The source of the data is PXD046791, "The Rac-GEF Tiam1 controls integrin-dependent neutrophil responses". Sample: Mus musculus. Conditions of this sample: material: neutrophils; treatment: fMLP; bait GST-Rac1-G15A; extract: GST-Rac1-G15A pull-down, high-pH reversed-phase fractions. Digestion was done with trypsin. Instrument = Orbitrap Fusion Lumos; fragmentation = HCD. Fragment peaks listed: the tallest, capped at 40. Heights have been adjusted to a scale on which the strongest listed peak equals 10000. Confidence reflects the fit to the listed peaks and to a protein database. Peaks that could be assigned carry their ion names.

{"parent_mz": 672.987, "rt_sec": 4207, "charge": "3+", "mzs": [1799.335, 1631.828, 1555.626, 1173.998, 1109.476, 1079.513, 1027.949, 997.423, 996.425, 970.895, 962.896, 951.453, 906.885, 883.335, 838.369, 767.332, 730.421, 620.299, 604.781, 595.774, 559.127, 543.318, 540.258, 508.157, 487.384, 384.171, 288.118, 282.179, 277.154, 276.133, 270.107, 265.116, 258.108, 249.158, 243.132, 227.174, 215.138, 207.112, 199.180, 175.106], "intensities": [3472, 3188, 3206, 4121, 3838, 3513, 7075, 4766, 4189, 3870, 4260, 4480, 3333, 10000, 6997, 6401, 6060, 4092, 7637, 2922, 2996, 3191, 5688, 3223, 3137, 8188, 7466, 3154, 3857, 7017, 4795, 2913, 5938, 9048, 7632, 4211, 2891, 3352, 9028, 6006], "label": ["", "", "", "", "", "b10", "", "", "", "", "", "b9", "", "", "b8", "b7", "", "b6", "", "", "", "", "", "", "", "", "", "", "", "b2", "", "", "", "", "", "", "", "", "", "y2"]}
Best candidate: FQSSAVM(ox)ALQEASEAYLVG
Estimated confidence: 90%
Modified residues: oxidation on M7
Monoisotopic mass: 2015.9510 Da
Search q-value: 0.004
Peptide ends: one end was not made by the enzyme